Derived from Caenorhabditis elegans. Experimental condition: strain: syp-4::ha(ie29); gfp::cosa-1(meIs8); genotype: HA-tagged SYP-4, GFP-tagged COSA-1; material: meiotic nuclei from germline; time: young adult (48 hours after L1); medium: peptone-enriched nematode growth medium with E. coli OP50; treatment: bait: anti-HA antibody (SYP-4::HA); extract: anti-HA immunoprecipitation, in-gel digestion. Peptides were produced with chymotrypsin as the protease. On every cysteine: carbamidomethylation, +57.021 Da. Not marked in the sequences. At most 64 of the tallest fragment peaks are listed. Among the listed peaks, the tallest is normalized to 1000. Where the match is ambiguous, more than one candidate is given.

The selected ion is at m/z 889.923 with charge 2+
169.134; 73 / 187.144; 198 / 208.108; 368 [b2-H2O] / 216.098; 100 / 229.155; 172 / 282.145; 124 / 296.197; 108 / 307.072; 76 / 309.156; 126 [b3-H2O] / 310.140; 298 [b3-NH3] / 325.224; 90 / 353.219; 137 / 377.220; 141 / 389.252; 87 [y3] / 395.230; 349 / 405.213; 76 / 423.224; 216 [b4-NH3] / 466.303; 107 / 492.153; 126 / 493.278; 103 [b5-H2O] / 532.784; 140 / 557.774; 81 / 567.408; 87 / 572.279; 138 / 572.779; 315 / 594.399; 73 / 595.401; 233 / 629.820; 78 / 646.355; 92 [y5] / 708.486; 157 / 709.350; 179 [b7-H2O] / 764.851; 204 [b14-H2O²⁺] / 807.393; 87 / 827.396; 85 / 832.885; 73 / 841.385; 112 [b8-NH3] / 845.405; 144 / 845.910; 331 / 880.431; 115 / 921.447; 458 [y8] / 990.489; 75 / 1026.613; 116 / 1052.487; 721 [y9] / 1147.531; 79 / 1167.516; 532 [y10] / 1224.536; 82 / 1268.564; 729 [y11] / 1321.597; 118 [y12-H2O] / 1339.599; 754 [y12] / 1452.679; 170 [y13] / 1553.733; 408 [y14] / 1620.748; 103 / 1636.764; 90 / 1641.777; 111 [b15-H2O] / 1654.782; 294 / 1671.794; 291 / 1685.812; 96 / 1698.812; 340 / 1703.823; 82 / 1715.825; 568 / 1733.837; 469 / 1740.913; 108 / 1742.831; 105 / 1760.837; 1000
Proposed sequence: QPTLATDMGSMQERIT
Estimated confidence: 99%
Mods: none; Molecular formula: C72H123N21O27S2; Matched intensity: 42%; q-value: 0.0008; Protein match: ATP synthase subunit beta, mitochondrial (atp-2, P46561); Location: 341-356; Peptide ends: one end was not made by the enzyme; Order not fixed by the main ion series: Q1-P2, G9-M11, Q12-E13, R14-T16